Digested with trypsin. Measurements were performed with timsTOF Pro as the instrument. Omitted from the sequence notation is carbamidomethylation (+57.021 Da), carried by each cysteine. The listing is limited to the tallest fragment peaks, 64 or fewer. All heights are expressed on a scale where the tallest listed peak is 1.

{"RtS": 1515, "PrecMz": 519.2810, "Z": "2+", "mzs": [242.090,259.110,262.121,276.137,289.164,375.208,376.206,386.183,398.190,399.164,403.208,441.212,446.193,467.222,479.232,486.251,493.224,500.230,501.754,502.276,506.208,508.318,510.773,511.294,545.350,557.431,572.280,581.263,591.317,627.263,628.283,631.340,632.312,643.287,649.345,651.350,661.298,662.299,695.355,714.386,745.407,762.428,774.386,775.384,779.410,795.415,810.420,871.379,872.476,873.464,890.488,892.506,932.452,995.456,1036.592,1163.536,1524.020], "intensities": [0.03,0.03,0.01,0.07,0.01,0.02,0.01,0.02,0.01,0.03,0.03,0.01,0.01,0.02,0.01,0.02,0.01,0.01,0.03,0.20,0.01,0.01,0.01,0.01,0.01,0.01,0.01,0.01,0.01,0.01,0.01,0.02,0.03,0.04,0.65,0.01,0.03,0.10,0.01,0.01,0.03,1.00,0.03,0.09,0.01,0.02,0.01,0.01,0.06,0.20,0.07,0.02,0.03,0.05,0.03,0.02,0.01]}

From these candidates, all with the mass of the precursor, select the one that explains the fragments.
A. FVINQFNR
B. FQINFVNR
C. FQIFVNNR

FQIFVNNR, option C. How many b and y ions match? 2 for A, 5 for B and 7 for C.

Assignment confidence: confident
Peaks accounted for:
- 762.428: y6
- 649.345: y5
- 502.276: y4
- 873.464: y7-NH3
- 890.488: y7
- 276.137: b2
- 745.407: y6-NH3
- 403.208: y3
- 259.110: b2-NH3
- 632.312: y5-NH3
- 386.183: y3-NH3
- 289.164: y2
- 510.773: precursor-NH3++
Likely also present: NFLYVGDAH/2 at m/z 518.25, with b2 262.121, b3 375.208, y4 399.164, y6 661.298, y7 774.386